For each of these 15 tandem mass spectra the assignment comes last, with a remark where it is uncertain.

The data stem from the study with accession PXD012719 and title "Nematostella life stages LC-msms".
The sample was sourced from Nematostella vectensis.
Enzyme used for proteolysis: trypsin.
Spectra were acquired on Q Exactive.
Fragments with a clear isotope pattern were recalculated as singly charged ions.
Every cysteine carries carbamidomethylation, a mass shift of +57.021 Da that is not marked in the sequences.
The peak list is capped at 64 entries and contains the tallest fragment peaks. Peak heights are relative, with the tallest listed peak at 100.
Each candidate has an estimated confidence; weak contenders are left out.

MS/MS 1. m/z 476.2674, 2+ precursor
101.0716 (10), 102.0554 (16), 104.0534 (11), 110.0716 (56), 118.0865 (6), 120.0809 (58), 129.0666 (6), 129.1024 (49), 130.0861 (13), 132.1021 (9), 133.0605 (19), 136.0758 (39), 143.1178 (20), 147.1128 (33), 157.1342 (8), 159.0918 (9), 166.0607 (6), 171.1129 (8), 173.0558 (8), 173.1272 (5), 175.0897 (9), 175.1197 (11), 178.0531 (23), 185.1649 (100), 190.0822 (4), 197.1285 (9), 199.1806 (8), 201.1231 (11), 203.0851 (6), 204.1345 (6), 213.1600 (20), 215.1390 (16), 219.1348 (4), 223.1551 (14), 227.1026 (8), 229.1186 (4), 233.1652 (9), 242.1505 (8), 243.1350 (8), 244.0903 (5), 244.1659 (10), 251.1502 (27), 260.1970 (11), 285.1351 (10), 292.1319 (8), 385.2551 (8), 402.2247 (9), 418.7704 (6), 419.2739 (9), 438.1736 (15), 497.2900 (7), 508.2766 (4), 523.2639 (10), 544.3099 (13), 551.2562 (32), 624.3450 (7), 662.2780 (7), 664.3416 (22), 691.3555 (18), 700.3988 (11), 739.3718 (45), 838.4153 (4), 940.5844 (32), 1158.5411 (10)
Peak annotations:
136.0758 Imm-Y
175.1197 y1
185.1649 a2
213.1600 b2
624.3450 y5
739.3718 y6
Interpretation: VIDKYGTR
Match probability: 25%
Next best: LVDWYKK (prob. 5%); other (prob. 70%)
Another sequence also explains some of the peaks.

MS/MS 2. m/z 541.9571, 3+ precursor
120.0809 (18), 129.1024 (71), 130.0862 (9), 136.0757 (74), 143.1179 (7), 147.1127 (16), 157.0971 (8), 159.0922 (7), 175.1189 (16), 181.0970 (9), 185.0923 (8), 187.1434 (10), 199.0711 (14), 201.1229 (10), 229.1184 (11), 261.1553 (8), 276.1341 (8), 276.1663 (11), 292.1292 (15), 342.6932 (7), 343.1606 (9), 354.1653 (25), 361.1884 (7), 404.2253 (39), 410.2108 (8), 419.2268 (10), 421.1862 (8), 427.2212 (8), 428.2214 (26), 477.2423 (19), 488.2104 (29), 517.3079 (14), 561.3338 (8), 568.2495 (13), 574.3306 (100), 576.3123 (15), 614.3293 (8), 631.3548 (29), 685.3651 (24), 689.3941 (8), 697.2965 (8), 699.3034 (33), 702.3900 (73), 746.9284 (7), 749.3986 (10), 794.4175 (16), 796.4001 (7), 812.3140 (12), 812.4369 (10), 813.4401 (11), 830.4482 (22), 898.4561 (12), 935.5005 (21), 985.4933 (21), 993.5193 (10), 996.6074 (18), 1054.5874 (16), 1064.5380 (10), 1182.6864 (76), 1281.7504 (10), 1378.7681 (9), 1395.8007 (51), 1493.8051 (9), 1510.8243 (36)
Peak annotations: no ion series assigned
Interpretation: unknown

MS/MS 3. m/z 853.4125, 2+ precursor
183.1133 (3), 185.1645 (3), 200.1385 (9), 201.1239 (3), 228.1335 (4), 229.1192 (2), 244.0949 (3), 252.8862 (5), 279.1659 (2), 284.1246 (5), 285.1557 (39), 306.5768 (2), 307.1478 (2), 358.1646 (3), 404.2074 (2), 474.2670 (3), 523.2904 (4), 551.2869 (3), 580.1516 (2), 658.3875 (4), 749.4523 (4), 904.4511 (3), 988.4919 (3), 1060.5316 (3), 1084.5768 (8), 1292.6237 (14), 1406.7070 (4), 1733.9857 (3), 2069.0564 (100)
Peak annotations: no ion series assigned
Interpretation: none found

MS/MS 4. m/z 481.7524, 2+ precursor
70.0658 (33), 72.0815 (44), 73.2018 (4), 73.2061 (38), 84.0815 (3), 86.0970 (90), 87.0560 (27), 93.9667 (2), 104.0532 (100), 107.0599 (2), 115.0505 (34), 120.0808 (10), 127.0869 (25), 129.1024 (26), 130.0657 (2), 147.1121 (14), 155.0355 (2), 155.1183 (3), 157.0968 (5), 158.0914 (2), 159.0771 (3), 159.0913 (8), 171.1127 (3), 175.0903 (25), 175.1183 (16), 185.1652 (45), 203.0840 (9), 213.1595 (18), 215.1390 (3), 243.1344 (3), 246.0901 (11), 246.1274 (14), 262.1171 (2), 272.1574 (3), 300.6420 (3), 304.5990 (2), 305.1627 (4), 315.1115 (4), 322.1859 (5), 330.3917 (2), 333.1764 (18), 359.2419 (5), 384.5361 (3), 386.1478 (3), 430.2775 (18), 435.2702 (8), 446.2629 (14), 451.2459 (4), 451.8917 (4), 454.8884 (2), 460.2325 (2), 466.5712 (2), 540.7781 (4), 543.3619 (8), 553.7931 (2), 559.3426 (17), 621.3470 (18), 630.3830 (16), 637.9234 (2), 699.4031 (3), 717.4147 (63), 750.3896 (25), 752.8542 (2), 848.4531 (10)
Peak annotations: no ion series assigned
Interpretation: unassigned

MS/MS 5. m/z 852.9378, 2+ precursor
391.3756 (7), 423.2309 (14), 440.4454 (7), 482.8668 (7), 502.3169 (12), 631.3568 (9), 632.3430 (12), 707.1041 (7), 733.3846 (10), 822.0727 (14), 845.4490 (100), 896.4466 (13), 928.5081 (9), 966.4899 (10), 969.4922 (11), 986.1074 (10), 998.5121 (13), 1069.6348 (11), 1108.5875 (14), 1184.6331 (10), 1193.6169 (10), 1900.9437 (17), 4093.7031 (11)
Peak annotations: no ion series assigned
Interpretation: not identified

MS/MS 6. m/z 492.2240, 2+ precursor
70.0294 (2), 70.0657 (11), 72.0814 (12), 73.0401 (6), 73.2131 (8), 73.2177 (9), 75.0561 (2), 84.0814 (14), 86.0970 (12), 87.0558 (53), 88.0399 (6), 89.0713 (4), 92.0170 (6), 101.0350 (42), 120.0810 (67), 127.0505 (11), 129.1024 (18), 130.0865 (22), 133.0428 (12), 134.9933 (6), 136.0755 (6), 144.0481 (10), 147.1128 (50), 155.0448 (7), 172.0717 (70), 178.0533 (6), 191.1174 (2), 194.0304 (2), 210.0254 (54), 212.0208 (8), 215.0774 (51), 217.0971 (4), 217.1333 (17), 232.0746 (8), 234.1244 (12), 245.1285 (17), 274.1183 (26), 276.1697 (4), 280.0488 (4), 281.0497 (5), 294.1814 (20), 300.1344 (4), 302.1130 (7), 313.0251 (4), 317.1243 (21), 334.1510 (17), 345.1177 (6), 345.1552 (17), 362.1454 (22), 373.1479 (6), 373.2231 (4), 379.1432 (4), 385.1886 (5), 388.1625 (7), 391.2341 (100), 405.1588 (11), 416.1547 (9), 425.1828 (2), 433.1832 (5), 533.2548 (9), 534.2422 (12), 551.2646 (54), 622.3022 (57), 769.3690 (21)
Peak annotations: no ion series assigned
Interpretation: unidentified

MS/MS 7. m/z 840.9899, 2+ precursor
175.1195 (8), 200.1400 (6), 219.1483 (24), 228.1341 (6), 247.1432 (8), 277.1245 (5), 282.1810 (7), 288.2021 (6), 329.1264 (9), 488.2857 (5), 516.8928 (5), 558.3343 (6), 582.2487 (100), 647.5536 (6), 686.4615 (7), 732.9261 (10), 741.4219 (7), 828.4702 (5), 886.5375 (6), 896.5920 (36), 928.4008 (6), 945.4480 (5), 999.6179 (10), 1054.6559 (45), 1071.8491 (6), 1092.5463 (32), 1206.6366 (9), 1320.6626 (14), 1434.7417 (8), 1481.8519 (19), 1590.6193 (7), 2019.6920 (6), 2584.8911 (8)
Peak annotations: no ion series assigned
Interpretation: no reliable match

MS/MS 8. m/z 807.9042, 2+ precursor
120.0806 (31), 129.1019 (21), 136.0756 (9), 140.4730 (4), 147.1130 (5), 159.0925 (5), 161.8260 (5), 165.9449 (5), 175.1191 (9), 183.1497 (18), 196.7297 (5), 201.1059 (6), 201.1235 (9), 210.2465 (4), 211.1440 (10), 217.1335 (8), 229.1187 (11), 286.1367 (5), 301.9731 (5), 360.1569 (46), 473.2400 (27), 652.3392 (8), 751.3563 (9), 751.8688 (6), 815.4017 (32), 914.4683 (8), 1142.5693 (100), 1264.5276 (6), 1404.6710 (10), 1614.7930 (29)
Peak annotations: no ion series assigned
Interpretation: not identified

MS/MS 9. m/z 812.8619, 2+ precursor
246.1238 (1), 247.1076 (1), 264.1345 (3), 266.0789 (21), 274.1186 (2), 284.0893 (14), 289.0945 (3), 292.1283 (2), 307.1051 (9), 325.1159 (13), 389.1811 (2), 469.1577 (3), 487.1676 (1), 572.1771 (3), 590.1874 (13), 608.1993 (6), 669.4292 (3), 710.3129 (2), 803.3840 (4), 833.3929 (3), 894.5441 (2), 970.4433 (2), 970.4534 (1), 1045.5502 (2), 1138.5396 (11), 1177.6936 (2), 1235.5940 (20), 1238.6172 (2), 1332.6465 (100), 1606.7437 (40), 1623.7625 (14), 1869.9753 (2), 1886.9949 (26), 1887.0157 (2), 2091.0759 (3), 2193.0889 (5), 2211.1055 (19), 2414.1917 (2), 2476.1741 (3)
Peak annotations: no ion series assigned
Interpretation: none found

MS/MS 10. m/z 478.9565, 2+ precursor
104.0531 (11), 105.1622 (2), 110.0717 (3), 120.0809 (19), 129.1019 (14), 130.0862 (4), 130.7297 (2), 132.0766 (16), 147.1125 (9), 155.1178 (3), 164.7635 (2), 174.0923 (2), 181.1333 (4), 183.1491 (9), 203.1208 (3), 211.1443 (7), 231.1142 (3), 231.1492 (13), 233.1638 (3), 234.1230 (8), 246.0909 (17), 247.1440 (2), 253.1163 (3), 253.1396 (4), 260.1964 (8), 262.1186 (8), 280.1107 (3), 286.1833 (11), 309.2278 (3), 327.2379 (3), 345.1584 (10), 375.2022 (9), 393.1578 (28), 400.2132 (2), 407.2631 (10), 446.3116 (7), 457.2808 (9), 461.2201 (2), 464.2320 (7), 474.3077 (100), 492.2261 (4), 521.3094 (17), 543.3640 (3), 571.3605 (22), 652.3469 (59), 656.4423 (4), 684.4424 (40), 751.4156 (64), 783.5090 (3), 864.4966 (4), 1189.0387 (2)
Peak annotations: no ion series assigned
Interpretation: no peptide assigned

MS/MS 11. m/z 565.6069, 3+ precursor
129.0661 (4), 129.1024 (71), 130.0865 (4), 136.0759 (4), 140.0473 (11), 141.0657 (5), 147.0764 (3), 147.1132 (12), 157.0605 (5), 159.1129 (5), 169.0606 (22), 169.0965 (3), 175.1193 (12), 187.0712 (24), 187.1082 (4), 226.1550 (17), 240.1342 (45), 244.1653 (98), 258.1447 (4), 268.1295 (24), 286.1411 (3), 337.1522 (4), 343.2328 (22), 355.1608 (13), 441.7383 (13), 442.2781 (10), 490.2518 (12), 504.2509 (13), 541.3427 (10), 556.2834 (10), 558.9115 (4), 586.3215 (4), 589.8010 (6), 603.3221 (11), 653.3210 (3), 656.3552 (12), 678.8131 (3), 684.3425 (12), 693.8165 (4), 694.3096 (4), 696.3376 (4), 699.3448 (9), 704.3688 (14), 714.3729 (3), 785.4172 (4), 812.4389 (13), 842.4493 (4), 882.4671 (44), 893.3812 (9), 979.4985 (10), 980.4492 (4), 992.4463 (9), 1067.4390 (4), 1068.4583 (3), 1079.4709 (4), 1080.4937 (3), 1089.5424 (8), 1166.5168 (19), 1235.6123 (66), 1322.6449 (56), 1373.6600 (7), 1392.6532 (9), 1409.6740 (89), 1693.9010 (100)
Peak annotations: no ion series assigned
Interpretation: not identified

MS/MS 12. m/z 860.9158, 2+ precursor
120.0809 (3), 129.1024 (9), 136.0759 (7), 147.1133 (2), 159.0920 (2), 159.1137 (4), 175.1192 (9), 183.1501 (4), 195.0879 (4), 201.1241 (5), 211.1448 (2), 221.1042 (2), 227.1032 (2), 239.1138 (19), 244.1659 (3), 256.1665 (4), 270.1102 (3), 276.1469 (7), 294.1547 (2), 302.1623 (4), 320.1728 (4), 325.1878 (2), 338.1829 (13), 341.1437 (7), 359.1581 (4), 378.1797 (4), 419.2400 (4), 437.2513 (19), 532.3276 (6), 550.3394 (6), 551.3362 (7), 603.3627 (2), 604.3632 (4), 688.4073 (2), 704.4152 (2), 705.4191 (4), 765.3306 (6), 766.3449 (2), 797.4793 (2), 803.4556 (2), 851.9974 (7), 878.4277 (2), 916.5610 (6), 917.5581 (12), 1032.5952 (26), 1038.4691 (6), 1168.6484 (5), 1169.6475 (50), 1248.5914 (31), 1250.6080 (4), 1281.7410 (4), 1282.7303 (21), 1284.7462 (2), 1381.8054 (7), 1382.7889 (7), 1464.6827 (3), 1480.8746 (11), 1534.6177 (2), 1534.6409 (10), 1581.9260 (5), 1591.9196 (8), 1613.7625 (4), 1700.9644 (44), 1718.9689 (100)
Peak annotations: no ion series assigned
Interpretation: no reliable match

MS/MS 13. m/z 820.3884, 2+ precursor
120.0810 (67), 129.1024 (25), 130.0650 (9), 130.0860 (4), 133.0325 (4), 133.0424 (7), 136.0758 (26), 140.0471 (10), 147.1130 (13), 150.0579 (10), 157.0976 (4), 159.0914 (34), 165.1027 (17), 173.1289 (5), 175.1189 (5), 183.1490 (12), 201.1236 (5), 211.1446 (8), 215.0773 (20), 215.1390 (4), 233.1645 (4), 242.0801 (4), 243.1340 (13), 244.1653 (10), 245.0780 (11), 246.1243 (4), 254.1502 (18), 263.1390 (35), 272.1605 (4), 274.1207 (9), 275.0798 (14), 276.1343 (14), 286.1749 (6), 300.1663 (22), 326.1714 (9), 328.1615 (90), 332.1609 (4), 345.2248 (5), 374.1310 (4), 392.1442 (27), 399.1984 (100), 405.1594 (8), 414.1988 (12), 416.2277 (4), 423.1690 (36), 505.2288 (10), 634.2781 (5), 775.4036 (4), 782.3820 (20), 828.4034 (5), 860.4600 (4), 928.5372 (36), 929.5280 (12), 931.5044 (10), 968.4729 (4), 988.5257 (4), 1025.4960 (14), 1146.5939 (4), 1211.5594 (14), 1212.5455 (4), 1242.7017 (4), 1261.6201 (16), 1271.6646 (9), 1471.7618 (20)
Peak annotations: no ion series assigned
Interpretation: not identified

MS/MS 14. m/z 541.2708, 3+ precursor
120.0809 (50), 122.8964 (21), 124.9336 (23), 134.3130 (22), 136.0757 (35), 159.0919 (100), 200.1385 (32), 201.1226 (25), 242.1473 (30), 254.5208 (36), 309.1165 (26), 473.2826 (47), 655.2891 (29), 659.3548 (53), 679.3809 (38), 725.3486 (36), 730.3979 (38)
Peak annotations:
136.0757 Imm-Y
159.0919 Imm-W
200.1385 a2
473.2826 y4
659.3548 y5
730.3979 y6
Interpretation: NLYSDIDAAWNALR
Match probability: 60%
Next best: other (prob. 40%)

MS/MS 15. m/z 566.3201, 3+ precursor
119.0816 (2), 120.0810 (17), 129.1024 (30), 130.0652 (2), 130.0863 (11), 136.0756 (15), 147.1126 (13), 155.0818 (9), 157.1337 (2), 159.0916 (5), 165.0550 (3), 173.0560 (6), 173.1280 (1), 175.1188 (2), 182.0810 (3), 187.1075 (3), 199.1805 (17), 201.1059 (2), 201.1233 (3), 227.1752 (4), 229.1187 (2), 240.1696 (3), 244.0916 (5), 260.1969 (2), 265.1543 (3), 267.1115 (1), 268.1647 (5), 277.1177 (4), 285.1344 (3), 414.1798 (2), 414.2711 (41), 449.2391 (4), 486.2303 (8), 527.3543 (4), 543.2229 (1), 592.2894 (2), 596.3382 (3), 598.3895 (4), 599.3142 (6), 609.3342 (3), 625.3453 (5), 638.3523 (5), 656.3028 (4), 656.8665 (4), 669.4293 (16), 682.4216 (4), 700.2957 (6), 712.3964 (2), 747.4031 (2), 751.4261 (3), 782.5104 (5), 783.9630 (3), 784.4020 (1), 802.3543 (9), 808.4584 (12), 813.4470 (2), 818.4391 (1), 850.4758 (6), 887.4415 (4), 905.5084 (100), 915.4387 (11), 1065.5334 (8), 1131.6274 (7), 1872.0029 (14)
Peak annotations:
120.0810 Imm-F
129.1024 y1-H2O
130.0863 y1-NH3
147.1126 y1
260.1969 y2
268.1647 internal IPG
414.1798 internal EFH
414.2711 y4
527.3543 y5
543.2229 internal EFHE
598.3895 y6
669.4293 y7
782.5104 y8
802.3543 b6
887.4415 a7
915.4387 b7
Interpretation: MKEFHELIAAIPGIK
Match probability: 99%
Precursor mass error: +0.2 ppm
Explained intensity: 36%
Stretches of unproven order: M1-E6, P12-G13